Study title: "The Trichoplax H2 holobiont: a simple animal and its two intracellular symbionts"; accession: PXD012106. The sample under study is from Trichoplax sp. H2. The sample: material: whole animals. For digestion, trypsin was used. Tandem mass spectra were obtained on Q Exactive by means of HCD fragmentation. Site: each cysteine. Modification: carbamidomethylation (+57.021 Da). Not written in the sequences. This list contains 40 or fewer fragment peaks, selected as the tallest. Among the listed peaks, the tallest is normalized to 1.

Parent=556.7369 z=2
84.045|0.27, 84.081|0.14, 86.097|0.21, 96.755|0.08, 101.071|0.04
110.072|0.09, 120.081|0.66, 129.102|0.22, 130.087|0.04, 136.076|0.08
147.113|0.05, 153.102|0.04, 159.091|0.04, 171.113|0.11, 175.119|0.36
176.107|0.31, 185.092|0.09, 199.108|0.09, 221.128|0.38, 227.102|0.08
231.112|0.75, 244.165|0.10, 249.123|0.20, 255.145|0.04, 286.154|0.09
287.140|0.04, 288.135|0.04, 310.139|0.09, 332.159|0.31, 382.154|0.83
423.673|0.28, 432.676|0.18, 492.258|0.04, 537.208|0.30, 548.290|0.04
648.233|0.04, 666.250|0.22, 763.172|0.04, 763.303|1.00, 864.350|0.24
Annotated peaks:
* 175.119 = y1 +R
* 537.208 = y4 +SCD
* 666.250 = y5 +E
* 763.303 = y6 +P
* 382.154 = y6^2
* 864.350 = y7 +T
* 432.676 = y7^2
* 249.123 = b2 +FT
* 648.233 = y5-H2O
* 423.673 = y7-H2O^2
* 231.112 = b2-H2O
* 332.159 = b3-H2O
* 221.128 = a2
* 171.113 = TP-CO internal
* 199.108 = TP internal
* 227.102 = PE internal
* 84.045 = imm E-H2O
* 120.081 = imm F
Proposed sequence: FTTPESCDR 99%
Mods: only the fixed ones; Chemical formula: C45H69N13O18S; Precursor mass error: -1.1 ppm; Intensity explained: 77%; Backbone bonds with an ion: 5 of 8; Neutral mass: 1111.459 Da; Residues whose order the peaks leave open: F1-T2, S6-D8